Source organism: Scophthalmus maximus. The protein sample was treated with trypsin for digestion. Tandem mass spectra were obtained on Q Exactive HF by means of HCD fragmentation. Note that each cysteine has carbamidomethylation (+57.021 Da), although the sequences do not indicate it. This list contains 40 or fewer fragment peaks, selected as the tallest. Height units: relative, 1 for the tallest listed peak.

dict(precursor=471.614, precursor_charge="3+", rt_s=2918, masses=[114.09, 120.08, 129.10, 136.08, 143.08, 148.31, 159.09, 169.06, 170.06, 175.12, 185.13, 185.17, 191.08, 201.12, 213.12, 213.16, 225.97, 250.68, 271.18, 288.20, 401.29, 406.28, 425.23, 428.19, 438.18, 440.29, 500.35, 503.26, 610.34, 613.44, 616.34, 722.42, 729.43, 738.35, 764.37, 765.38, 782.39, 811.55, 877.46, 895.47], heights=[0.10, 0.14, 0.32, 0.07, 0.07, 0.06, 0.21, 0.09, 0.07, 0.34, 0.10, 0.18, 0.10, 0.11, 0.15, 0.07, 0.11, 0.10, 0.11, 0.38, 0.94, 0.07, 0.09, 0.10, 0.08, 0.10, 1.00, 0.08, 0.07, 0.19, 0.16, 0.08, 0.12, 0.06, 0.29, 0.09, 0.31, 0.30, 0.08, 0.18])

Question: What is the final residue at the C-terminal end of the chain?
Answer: Residue: arginine (R).

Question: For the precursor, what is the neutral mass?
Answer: 1411.820 Da; that is (m/z − 1.00728) times 3.

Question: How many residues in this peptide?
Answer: It contains 12 residues.

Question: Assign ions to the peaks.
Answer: 159.09 -> imm(W) | 169.06 -> b2-H2O | 175.12 -> y1 | 185.17 -> internal LV-CO | 213.16 -> internal LV | 250.68 -> y4²⁺ | 271.18 -> y2-NH3 | 288.20 -> y2 | 401.29 -> y3 | 406.28 -> y7²⁺ | 440.29 -> internal KPTL | 500.35 -> y4 | 613.44 -> y5 | 782.39 -> b7-H2O | 811.55 -> y7 | 895.47 -> b8-H2O

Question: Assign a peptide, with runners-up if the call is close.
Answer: EGTWKPTLVILR (secure, 99%)

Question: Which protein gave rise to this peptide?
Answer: Ras-associating and dilute domain-containing protein (F2P81_009993, A0A6A4SWP8), residues 68 to 79; it is shared, with other genes numbering 2.

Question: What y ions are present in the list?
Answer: y1, y2, y3, y4, y5 and y7.

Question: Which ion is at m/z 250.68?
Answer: That peak, m/z 250.68, is y4²⁺: the last 4 residues (VILR), charge 2+.

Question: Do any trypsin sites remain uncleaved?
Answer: No missed cleavages.